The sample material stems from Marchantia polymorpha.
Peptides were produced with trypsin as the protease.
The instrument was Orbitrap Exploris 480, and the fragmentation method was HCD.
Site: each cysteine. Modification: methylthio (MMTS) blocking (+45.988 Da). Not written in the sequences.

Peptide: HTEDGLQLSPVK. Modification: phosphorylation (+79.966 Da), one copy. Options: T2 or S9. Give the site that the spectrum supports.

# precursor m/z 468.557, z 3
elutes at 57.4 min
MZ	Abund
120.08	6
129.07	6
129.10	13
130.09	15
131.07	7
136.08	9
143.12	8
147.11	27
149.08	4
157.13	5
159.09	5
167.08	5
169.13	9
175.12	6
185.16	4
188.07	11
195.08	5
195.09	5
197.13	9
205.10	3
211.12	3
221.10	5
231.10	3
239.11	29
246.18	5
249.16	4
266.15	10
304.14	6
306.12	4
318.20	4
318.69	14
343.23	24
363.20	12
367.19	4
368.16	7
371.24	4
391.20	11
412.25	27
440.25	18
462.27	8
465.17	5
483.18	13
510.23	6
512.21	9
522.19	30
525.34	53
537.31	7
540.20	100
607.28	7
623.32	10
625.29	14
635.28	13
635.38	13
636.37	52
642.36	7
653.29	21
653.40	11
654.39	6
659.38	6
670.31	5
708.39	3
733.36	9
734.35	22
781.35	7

Take b2 at 239.11, b5 at 540.20 and b6 at 653.29: this evidence fits S9 and not T2. So it is S9: HTEDGLQLS(+79.97)PVK.

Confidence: 99%
Peak annotations: 147.11 -> y1, 246.18 -> y2, 343.23 -> y3, 510.23 -> y4, 623.32 -> y5, 239.11 -> b2, 368.16 -> b3, 483.18 -> b4, 540.20 -> b5, 653.29 -> b6, 781.35 -> b7, 129.10 -> y1-H2O, 130.09 -> y1-NH3, 412.25 -> y4-H3PO4, 525.34 -> y5-H3PO4, 653.40 -> y6-H3PO4, 733.36 -> y6-H2O, 734.35 -> y6-NH3, 367.19 -> y6-H2O^2, 625.29 -> y11-NH3^2, 221.10 -> b2-H2O, 465.17 -> b4-H2O, 522.19 -> b5-H2O, 635.28 -> b6-H2O, 211.12 -> a2, 512.21 -> a5, 169.13 -> int(PV-CO), 197.13 -> int(PV), 231.10 -> int(TE)